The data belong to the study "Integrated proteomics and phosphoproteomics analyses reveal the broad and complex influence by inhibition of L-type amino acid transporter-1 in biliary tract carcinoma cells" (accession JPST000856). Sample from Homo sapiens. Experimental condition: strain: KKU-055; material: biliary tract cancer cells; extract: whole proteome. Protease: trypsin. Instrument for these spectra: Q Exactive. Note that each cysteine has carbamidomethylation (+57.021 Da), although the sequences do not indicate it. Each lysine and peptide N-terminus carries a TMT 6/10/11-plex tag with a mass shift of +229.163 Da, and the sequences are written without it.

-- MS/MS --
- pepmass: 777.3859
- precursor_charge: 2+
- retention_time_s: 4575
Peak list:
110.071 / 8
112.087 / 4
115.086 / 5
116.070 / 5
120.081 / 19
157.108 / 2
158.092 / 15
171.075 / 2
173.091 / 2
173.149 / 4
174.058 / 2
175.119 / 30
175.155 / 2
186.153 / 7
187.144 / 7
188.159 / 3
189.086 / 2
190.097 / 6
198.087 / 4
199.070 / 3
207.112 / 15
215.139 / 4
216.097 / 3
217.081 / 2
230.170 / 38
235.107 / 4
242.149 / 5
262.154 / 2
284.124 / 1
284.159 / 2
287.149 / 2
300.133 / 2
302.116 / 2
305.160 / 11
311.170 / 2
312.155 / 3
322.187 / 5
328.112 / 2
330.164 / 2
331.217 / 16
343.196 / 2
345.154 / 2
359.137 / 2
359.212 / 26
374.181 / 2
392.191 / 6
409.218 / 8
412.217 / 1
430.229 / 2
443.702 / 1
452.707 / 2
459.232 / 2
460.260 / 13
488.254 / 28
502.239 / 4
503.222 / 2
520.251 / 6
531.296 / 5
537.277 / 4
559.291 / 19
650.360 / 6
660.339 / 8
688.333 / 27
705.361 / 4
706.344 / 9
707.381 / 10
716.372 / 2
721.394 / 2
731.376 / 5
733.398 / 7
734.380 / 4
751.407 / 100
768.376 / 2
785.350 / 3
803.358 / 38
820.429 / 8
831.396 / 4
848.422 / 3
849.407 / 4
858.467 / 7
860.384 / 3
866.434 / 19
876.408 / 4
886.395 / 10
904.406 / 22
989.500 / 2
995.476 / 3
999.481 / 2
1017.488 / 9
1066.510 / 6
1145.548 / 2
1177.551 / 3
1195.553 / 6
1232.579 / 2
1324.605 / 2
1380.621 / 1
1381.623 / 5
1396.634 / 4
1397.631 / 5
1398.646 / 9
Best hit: EEAEN(+0.98)TLQSFR
How sure: 99%
Mods: deamidation on N5
Formula: C63[13C]4H105N16[15N]O25
Calculated monoisotopic mass: 1552.7572 Da
Precursor error: +0.0 ppm
Bond coverage: 10 of 10
From protein: Vimentin (VIM, P08670)
Neutral mass: 1552.757 Da
Order taken from the database: none
Fragment ions: {"112.087": "immonium R-NH3", "120.081": "immonium F", "157.108": "y1-H2O", "158.092": "y1-NH3", "175.119": "y1", "187.144": "internal TL-CO", "189.086": "internal N(+0.98)T-CO", "198.087": "internal QS-H2O", "199.070": "internal N(+0.98)T-H2O", "207.112": "internal SF-CO", "215.139": "internal TL", "216.097": "internal QS", "217.081": "internal N(+0.98)T", "230.170": "cleaved tag", "235.107": "internal SF", "242.149": "internal LQ", "305.160": "y2-NH3", "312.155": "internal N(+0.98)TL-H2O", "322.187": "y2", "330.164": "internal N(+0.98)TL", "331.217": "a1", "343.196": "internal TLQ", "359.212": "b1", "392.191": "y3-NH3", "409.218": "y3", "430.229": "internal TLQS", "460.260": "a2", "488.254": "b2", "520.251": "y4-NH3", "531.296": "a3", "537.277": "y4", "559.291": "b3", "650.360": "y5", "660.339": "a4", "688.333": "b4", "733.398": "y6-H2O", "734.380": "y6-NH3", "751.407": "y6", "768.376": "p-H2O²⁺", "785.350": "b5-H2O", "803.358": "b5", "848.422": "y7-H2O", "849.407": "y7-NH3", "866.434": "y7", "876.408": "a6", "886.395": "b6-H2O", "904.406": "b6", "989.500": "a7", "995.476": "y8", "999.481": "b7-H2O", "1017.488": "b7", "1066.510": "y9", "1145.548": "b8", "1177.551": "y10-H2O", "1195.553": "y10", "1232.579": "b9"}